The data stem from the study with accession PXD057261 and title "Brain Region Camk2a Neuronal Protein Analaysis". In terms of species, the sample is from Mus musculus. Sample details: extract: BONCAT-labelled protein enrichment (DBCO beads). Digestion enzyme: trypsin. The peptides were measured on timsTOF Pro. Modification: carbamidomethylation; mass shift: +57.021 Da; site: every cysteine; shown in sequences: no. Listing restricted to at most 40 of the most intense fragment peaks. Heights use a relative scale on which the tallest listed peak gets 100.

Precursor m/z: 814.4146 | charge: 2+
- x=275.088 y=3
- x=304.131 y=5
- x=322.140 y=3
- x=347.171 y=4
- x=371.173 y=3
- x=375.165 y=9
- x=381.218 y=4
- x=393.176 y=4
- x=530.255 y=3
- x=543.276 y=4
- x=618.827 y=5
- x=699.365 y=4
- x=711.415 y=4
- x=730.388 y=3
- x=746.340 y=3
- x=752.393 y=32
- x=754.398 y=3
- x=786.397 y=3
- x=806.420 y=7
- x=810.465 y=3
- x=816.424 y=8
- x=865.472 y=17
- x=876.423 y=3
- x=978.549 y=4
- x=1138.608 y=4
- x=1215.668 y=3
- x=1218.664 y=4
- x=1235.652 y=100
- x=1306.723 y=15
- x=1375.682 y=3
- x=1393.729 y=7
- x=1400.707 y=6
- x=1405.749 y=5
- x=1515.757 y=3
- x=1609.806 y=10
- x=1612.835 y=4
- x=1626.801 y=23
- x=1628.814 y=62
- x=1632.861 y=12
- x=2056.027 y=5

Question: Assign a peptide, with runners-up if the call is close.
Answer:
  FSSAPCLLGSQVFSK: 99%

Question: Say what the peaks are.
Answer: [(381.218, "y3"), (752.393, "y7"), (865.472, "y8"), (978.549, "y9"), (1138.608, "y10"), (1235.652, "y11"), (1393.729, "y13"), (322.140, "b3"), (393.176, "b4"), (876.423, "b8"), (1375.682, "y13-H2O"), (304.131, "b3-H2O"), (375.165, "b4-H2O"), (371.173, "PCL internal")]